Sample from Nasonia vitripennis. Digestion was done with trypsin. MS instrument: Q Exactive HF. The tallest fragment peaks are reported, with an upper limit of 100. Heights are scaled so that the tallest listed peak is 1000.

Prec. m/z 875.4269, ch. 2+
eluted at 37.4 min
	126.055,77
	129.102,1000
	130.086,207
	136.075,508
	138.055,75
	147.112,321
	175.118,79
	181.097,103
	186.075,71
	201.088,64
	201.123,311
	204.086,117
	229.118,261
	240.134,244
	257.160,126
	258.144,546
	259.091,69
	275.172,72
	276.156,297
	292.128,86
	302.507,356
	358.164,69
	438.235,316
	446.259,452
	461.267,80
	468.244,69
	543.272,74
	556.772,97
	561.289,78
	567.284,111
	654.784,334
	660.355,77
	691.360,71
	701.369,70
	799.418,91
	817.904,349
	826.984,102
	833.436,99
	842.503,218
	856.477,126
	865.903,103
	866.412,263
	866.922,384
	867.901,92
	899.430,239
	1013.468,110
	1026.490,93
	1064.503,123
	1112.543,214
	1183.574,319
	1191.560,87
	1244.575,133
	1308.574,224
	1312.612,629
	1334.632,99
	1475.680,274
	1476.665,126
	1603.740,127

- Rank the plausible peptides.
  DNAEVRVDNVAEYQK
Est. probability: 99%

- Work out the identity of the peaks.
  y1-H2O = 129.102 | y1-NH3 = 130.086 | imm Y = 136.075 | y1 = 147.112 | int. AE = 201.088 | int. EV-CO = 201.123 | int. EV = 229.118 | y2-H2O = 257.160 | y2-NH3 = 258.144 | y2 = 275.172 | int. YQ = 292.128 | y3 = 438.235 | b10 2+ = 556.772 | y4 = 567.284 | y14 2+ = 817.904 | p-H2O 2+ = 866.412 | p-NH3 2+ = 866.922 | b8 = 899.430 | b9 = 1013.468 | b10 = 1112.543 | b11 = 1183.574 | b12 = 1312.612 | b13 = 1475.680 | b14 = 1603.740

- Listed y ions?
  y1, y2, y3, y4 and y14.